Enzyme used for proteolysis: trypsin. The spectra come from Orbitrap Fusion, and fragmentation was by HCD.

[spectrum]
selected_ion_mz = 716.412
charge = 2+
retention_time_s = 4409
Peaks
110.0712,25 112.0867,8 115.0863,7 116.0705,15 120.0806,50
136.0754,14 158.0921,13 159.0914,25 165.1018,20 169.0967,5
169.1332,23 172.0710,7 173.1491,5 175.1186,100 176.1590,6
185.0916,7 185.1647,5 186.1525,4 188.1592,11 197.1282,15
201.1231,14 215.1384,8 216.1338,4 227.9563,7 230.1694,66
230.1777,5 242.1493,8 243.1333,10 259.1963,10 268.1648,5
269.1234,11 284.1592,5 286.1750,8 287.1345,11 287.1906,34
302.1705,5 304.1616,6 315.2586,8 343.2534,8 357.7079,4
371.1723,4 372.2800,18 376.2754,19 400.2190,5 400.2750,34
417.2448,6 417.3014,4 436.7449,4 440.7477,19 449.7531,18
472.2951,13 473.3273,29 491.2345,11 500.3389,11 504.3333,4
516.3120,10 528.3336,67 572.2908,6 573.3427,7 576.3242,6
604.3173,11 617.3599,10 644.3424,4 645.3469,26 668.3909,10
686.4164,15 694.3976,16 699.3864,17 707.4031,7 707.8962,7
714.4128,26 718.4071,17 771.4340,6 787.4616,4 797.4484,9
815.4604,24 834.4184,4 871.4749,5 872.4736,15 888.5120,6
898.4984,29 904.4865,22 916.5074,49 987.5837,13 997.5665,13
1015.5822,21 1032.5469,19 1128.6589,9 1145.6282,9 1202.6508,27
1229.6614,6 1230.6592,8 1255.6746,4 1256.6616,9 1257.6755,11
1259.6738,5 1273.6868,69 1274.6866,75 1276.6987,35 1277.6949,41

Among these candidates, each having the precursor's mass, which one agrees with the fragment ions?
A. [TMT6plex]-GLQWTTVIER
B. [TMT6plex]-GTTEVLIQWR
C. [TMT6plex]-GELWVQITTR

It is A, [TMT6plex]-GLQWTTVIER. The matched b and y ions number 17 for A, 3 for B and 3 for C.

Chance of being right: 0.99
Ion assignments: 175.1186: y1+, 304.1616: y2+, 417.2448: y3+, 516.3120: y4+, 617.3599: y5+, 718.4071: y6+, 904.4865: y7+, 1032.5469: y8+, 1145.6282: y9+, 287.1906: b1+, 400.2750: b2+, 528.3336: b3+, 714.4128: b4+, 815.4604: b5+, 916.5074: b6+, 1015.5822: b7+, 1128.6589: b8+, 158.0921: y1-NH3+, 287.1345: y2-NH3+, 400.2190: y3-NH3+, 797.4484: b5-H2O+, 898.4984: b6-H2O+, 997.5665: b7-H2O+, 259.1963: a1+, 372.2800: a2+, 500.3389: a3+, 686.4164: a4+, 787.4616: a5+, 888.5120: a6+, 987.5837: a7+, 707.4031: prec-H2O++, 707.8962: prec-NH3++, 284.1592: int. TTV-H2O, 302.1705: int. TTV, 112.0867: Imm-R-NH3, 159.0914: Imm-W, 230.1694: tag ion